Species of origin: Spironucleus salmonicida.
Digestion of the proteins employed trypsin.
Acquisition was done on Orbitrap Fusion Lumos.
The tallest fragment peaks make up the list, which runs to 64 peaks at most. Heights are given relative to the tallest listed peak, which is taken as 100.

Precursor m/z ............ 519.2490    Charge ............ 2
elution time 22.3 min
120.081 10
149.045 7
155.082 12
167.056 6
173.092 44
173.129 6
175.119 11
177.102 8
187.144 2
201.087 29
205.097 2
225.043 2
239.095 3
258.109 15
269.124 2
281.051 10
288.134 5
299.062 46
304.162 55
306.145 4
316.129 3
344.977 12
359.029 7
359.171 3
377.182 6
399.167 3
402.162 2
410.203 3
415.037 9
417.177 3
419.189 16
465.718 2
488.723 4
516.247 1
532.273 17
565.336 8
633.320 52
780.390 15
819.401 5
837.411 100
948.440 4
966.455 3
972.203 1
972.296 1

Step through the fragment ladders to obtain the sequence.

Precursor record: m/z 519.2490 | charge 2+ | neutral mass 1036.483 Da.

From a start of water plus a proton (19.018), the y ions read from the C-terminal end:
y1 175.119: +156.101 = R
y2 304.162: +129.043 = E
y3 419.189: +115.027 = D
y4 532.273: +113.084 = L/I
y5 633.320: +101.047 = T
y6 780.390: +147.070 = F
y7 837.411: +57.021 = G
y8 966.455: +129.044 = E
Subtract the last y ion from the whole peptide (MH+): 71.04 = A

Starting from a proton (1.007), the b series reads from the N-terminus:
b2 201.087: +200.080 = a gap that could be A + E, or C + P
b3 258.109: +57.022 = G

Record: peptide AEGFTLDER, matched; mass 1036.483 Da, calculated. Telling L from I takes more than these masses.

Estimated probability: 0.99
Interpreted peaks:
120.081: Imm-F
173.092: a2
175.119: y1
177.102: internal-GF-CO
201.087: b2
205.097: internal-GF
258.109: b3
288.134: internal-GFT-H2O
304.162: y2
306.145: internal-GFT
402.162: y3-NH3
410.203: y7-H2O(2+)
419.189: y3
532.273: y4
633.320: y5
780.390: y6
819.401: y7-H2O
837.411: y7
948.440: y8-H2O
966.455: y8